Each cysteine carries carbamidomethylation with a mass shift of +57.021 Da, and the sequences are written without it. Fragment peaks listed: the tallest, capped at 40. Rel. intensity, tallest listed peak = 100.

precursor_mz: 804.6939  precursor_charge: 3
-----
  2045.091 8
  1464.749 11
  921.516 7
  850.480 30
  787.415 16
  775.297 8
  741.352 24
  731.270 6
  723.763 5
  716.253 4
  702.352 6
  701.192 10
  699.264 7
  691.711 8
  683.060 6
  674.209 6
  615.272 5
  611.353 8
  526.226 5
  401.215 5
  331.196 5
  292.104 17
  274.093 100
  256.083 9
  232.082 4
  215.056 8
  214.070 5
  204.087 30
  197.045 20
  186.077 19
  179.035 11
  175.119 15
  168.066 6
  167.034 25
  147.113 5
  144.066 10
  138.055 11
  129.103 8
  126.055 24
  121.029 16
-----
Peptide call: no peptide assigned
Measured neutral mass: 2411.060 Da

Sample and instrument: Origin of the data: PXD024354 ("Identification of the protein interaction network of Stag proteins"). The sample material stems from Homo sapiens. Recorded for this sample: strain: HCT116 RAD21-mAID-mClover OsTIR1; material: chromatin-bound protein immunoprecipitate. For digestion, trypsin was used. Data were collected on Q Exactive. Processing: isotope clusters collapsed and converted to charge 1; other peaks left as measured.